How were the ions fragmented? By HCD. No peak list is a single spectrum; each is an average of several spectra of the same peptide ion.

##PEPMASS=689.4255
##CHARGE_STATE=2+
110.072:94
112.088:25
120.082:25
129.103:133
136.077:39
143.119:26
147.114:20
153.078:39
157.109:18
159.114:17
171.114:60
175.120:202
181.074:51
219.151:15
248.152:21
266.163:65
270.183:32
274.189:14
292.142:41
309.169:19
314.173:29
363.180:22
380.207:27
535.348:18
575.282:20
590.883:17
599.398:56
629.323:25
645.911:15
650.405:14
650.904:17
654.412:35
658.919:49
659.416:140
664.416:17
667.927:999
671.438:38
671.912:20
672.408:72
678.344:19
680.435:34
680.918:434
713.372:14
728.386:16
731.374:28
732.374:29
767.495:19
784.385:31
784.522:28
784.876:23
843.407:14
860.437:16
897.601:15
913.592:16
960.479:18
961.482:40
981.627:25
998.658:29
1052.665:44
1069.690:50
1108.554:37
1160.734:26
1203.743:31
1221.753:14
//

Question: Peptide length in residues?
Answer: Length: 12 residues.

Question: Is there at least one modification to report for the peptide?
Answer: Yes (carbamylation on the N-terminus).

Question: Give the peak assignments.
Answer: y1 +R = 175.12 | y6 = 671.44 | y7 +L = 784.52 | y8 +L = 897.60 | y9 +T = 998.66 | y10 +A = 1069.69 | y10 2+ = 535.35 | y11 2+ +K = 599.40 | b1 +(+43.01)-H = 181.07 | b2 +K = 309.17 | b3 +A = 380.21 | b11 = 1203.74 | y1-H2O = 157.11 | y6-NH3 = 654.41 | y7-NH3 = 767.50 | y9-NH3 = 981.63 | y10-NH3 = 1052.67 | y11-NH3 2+ = 590.88 | b2-NH3 = 292.14 | b3-NH3 = 363.18 | a1 = 153.08 | precursor-NH3 2+ = 680.92 | imm. H = 110.07 | imm. R-NH3 = 112.09

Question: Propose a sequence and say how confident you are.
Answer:
#1 (+43.01)-HKATLLGLGLRR [99%]

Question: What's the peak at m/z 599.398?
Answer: m/z: 599.398 | Ion: y11 2+ | Description: the last 11 residues (KATLLGLGLRR), charge 2+

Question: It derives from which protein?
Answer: Large ribosomal subunit protein uL30 (rpmD, P0AG51), residues 20 to 31.

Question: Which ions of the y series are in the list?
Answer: y1, y6, y7, y8, y9, y10 and y11.